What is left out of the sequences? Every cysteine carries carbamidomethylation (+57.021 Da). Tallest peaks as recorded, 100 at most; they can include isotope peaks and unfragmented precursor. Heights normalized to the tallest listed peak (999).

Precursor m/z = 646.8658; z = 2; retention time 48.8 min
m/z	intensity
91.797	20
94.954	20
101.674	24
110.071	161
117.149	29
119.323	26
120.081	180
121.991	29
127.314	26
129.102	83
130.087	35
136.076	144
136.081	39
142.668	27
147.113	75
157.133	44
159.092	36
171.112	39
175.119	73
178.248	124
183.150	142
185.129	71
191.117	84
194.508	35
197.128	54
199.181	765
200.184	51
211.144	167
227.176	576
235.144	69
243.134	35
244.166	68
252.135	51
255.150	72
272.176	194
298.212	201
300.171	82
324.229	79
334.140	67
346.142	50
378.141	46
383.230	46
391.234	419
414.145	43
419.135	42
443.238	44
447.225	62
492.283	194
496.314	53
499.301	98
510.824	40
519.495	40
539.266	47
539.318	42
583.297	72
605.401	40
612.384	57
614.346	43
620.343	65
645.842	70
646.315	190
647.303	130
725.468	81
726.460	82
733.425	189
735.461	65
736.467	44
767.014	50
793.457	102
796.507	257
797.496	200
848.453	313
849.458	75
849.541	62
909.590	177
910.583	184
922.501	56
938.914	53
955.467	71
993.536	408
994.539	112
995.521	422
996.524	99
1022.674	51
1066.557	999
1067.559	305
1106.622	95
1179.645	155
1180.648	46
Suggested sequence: ILAFDLQTPFK [99%]
Chemical formula: C63H97N13O16 | Monoisotopic mass: 1291.7176 Da | Error: -0.4 ppm | Bond coverage: 9 of 10 | Cleavage: one end was not made by the enzyme | Stretches of unproven order: P9-F10
Ions assigned: 120.081 immonium F, 129.102 y1-18, 130.087 y1-17, 147.113 y1, 157.133 internal LA-28, 185.129 internal LA, 199.181 a2, 200.184 a2 iso1, 227.176 b2, 298.212 b3, 334.140 internal AFD, 391.234 y3, 447.225 internal LAFD, 492.283 y4, 620.343 y5, 733.425 y6, 848.453 y7, 849.458 y7 iso1, 995.521 y8, 996.524 y8 iso1, 1066.557 y9, 1067.559 y9 iso1, 1179.645 y10, 1180.648 y10 iso1

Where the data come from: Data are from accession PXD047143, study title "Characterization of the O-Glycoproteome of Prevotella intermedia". Species: Prevotella intermedia ATCC 25611 = DSM 20706. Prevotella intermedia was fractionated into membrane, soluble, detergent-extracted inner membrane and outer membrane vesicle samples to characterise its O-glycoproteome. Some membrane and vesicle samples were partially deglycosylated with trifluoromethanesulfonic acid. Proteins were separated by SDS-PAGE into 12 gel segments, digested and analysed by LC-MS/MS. Sample conditions: strain: ATCC 25611. The proteins underwent trypsin digestion. Tandem mass spectra were obtained on Orbitrap Fusion Lumos.